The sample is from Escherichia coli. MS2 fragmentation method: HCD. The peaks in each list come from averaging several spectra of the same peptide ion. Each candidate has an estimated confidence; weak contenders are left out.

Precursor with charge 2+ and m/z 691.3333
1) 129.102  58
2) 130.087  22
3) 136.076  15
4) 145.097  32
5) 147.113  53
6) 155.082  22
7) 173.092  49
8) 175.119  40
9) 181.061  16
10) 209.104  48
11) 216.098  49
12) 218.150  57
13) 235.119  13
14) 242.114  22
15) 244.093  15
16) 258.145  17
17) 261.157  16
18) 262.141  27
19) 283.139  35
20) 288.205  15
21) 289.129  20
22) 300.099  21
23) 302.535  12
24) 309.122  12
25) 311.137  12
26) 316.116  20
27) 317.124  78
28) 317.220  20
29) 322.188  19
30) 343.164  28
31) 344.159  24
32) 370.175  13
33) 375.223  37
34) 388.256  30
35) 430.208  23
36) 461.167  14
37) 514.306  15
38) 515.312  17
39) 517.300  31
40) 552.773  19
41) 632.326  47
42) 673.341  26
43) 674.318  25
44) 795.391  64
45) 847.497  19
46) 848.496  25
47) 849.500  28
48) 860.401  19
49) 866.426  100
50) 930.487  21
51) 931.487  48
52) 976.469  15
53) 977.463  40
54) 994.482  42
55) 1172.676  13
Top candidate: ATSQQAYDEAVAK (0.99)
Elemental formula: C58H92N16O23
Calculated mass: 1380.6521 Da
Matched intensity: 52%
Cleavages seen: 10 of 12
Order not shown by the fragments: A1-T2, S3-Q4
Fragment ions:
| m/z | ion |
|---|---|
| 129.10 | y1-H2O |
| 130.09 | y1-NH3 |
| 136.08 | Y immonium |
| 145.10 | a2 |
| 147.11 | y1 |
| 155.08 | b2-H2O |
| 173.09 | b2 |
| 216.10 | internal-SQ |
| 218.15 | y2 |
| 242.11 | b3-H2O |
| 316.12 | internal-DEA |
| 317.22 | y3 |
| 344.16 | internal-SQQ |
| 370.18 | b4-H2O |
| 388.26 | y4 |
| 517.30 | y5 |
| 552.77 | y10-H2O^2 |
| 632.33 | y6 |
| 795.39 | y7 |
| 866.43 | y8 |
| 976.47 | y9-H2O |
| 977.46 | y9-NH3 |
| 994.48 | y9 |